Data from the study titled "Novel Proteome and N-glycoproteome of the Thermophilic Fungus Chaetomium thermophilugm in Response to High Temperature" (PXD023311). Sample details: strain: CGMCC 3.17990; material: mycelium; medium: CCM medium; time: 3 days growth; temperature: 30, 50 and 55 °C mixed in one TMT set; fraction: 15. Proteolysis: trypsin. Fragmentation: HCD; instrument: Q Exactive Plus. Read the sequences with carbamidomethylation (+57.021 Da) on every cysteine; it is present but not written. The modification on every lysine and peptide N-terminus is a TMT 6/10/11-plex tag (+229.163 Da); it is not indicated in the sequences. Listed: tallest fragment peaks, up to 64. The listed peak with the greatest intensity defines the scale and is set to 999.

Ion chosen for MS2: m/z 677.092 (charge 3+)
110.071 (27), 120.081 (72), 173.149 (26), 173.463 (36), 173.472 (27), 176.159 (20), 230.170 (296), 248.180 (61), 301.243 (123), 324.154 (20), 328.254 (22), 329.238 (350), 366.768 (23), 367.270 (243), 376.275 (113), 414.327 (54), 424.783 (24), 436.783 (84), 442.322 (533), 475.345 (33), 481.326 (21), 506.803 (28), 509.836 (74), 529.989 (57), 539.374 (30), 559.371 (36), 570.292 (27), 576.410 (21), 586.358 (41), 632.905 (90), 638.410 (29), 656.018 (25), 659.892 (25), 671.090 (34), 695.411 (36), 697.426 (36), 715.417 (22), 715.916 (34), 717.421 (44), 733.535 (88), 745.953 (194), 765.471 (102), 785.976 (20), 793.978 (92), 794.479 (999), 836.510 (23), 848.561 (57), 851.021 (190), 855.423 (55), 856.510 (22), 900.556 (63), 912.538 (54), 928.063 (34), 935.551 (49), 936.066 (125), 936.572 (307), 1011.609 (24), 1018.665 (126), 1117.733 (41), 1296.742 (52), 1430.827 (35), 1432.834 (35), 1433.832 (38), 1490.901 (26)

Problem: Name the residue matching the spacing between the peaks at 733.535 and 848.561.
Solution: Spacing 115.026 -> aspartate (D), residue mass 115.027.

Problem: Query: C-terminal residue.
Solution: Residue: lysine (K).

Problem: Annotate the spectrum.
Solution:
y1 +K	376.275
y2 +K	733.535
y2^2	367.270
y3 +D	848.561
y3^2	424.783
y4^2 +L	481.326
y5 +G	1018.665
y5^2	509.836
y6 +V	1117.733
y6^2	559.371
y7^2 +F	632.905
y8^2 +E	697.426
y9 +P	1490.901
y9^2	745.953
y10^2 +P	794.479
y10^3	529.989
y11^2 +L	851.021
b1 +V	329.238
b2 +L	442.322
b3 +P	539.374
b5 +PE	765.471
b6 +F	912.538
b7 +V	1011.609
b10 +GLD	1296.742
a1	301.243
a2	414.327
precursor-H2O^3	671.090
int. PPE	324.154
int. PPEFV	570.292
F immonium	120.081
intact tag	230.170

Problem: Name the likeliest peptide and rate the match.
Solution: VLPPEFVGLDKK (prob. 99%)